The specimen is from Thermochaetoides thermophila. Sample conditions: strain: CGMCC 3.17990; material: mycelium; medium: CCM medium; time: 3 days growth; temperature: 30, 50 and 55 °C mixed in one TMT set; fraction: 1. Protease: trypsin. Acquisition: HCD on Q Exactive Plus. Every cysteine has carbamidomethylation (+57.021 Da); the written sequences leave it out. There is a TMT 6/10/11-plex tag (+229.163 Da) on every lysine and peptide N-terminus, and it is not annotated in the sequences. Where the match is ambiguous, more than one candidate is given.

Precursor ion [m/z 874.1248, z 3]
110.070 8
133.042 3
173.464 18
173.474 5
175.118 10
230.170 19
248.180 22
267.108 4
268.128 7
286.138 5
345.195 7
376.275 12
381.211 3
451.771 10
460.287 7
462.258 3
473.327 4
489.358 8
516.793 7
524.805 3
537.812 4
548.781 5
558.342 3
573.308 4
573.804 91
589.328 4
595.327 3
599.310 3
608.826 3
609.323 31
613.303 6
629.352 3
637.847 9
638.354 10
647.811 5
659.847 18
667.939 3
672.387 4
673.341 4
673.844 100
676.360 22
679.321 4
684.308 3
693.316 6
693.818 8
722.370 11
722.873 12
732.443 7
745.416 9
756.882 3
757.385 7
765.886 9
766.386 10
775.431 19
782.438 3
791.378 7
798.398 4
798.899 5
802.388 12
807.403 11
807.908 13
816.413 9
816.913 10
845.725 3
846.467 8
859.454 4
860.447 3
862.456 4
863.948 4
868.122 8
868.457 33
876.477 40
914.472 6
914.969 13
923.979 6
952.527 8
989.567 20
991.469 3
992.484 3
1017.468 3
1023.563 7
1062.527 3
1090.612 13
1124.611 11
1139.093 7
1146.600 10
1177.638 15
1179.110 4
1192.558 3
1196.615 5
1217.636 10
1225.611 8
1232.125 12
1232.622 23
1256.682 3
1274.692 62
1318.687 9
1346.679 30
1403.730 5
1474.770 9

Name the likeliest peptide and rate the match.
* DKAEEDAEPSTLTVSEIATR - 0.99

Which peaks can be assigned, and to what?
* 175.118 = y1
* 230.170 = intact tag
* 268.128 = internal PST-H2O
* 286.138 = internal PST
* 345.195 = b1
* 451.771 = b4++
* 460.287 = y4
* 558.342 = internal KAE
* 573.804 = b6++
* 589.328 = y5
* 609.323 = b7++
* 637.847 = y12++
* 638.354 = y12++ isotope
* 673.844 = b8++
* 676.360 = y6
* 722.370 = b9++
* 722.873 = b9++ isotope
* 756.882 = b10-H2O++
* 765.886 = b10++
* 766.386 = b10++ isotope
* 775.431 = y7
* 807.403 = b11-H2O++
* 807.908 = b11-H2O++ isotope
* 816.413 = b11++
* 816.913 = b11++ isotope
* 859.454 = y8-NH3
* 863.948 = b12-H2O++
* 868.122 = precursor-H2O+++
* 868.457 = precursor-NH3+++
* 876.477 = y8
* 914.472 = b13-H2O++
* 914.969 = b13-NH3++
* 989.567 = y9
* 1090.612 = y10
* 1146.600 = b6
* 1177.638 = y11
* 1217.636 = b7
* 1256.682 = y12-H2O
* 1274.692 = y12
* 1318.687 = a8
* 1346.679 = b8
* 1403.730 = y13
* 1474.770 = y14

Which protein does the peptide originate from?
Putative heat shock protein (CTHT_0008010, G0RZX9, Chaetomium thermophilum), residues 114 to 133.

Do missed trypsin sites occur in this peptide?
1 found, after K2.

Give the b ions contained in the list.
b1, b4, b6, b7, b8, b9, b10 and b11.

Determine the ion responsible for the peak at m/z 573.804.
The peak at m/z 573.804 comes from b6++, that is, the first 6 residues (DKAEED), charge 2+.